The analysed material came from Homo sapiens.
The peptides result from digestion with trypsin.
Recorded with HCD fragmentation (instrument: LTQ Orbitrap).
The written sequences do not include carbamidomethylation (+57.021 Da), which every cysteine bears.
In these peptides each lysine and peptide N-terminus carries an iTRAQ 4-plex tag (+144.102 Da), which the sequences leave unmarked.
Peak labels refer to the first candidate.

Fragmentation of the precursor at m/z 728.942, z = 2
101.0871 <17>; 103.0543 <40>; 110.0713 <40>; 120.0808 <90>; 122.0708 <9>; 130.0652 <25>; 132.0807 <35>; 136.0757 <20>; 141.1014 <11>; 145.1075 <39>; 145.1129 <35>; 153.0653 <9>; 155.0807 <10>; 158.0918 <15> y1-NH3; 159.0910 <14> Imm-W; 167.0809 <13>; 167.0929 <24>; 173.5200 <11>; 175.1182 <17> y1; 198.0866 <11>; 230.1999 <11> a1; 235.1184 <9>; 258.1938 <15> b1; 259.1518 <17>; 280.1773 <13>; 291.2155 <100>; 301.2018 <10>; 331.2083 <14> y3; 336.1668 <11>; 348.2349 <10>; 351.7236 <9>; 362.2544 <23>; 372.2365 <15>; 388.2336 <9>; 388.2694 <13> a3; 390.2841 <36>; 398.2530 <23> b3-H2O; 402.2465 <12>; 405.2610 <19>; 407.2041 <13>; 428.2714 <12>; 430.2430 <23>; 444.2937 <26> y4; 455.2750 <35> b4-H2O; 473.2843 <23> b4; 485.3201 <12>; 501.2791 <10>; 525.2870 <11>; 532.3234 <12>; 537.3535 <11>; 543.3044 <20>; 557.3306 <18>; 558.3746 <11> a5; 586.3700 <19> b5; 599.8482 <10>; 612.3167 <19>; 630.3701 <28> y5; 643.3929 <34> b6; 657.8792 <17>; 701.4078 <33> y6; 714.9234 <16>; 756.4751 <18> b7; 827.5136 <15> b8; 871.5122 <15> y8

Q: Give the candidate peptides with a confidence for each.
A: IASGLGLAWIVGR - very high

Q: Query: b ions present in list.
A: b1, b4, b5, b6, b7 and b8.